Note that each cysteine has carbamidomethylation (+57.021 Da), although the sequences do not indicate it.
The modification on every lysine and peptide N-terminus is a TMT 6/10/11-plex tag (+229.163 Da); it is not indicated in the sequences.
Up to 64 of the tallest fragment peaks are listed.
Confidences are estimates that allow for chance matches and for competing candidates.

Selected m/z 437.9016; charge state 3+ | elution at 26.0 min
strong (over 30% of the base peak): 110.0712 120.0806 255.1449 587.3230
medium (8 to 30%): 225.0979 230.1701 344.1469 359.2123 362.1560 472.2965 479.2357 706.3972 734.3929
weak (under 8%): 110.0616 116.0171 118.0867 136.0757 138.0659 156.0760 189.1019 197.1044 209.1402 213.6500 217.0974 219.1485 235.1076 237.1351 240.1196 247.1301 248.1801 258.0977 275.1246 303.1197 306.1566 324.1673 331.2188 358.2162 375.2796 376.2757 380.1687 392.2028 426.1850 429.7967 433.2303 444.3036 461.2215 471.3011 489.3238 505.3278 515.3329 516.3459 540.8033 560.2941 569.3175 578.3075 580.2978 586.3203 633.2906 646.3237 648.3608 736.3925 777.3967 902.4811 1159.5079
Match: ELDFVSHHV
Est. probability: 0.99
Chemical formula: C57[13C]4H91N14[15N]O17 | Matched intensity: 86% | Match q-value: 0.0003 | Source protein: Nucleobindin-1 (NUCB1, Q02818) | Protein's organism: Homo sapiens | Termini: one end was not made by the enzyme
Fragment matches: immonium H = 110.0712, y1 = 118.0867, immonium F = 120.0806, int SH-CO = 197.1044, int SH = 225.0979, whole tag = 230.1701, y2-H2O = 237.1351, y4^2 = 240.1196, int HH-CO = 247.1301, y2 = 255.1449, int HH = 275.1246, int VSH-H2O = 306.1566, int VSH = 324.1673, a1 = 331.2188, int SHH-H2O = 344.1469, b1 = 359.2123, int SHH = 362.1560, y3 = 392.2028, a2 = 444.3036, y4-H2O = 461.2215, b2 = 472.2965, y4 = 479.2357, y5-H2O = 560.2941, b3-H2O = 569.3175, y5 = 578.3075, b3 = 587.3230, a4 = 706.3972, b4 = 734.3929, b6-H2O = 902.4811

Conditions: Origin (species): Homo sapiens. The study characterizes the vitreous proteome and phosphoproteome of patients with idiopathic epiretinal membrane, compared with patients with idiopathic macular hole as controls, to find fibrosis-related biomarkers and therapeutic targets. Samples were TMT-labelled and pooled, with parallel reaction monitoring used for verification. Conditions of this sample: material: vitreous humor. The peptides result from digestion with trypsin. Spectra were recorded on Orbitrap Exploris 480 using HCD fragmentation.